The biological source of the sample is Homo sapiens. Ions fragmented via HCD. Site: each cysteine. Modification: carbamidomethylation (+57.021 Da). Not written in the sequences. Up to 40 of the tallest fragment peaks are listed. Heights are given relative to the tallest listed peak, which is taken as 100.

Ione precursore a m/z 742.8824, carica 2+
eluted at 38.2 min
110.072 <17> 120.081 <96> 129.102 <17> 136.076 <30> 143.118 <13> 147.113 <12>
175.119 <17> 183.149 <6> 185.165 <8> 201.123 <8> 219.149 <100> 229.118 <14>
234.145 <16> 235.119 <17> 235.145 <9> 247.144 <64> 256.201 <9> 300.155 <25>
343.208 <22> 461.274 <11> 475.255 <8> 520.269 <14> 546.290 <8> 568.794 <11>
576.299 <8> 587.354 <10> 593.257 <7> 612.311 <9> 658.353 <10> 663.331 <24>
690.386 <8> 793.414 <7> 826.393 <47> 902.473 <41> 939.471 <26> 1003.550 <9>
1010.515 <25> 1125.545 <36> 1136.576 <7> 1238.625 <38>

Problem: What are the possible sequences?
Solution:
#1 FVIDALYSDNISK (near certain)

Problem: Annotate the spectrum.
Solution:
- Imm-F, 120.081
- y1-H2O, 129.102
- Imm-Y, 136.076
- y1, 147.113
- internal IS, 201.123
- a2, 219.149
- internal ID, 229.118
- y2, 234.145
- b2, 247.144
- internal IDA, 300.155
- y4, 461.274
- b4, 475.255
- b5, 546.290
- y5, 576.299
- y6, 663.331
- y7, 826.393
- y8, 939.471
- y9, 1010.515
- y10, 1125.545
- y11, 1238.625

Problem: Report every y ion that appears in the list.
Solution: y1, y2, y4, y5, y6, y7, y8, y9, y10 and y11.

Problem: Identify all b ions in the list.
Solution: b2, b4 and b5.

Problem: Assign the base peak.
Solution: What appears at m/z 219.149 is a2, namely the first 2 residues (FV), charge 1+, minus CO.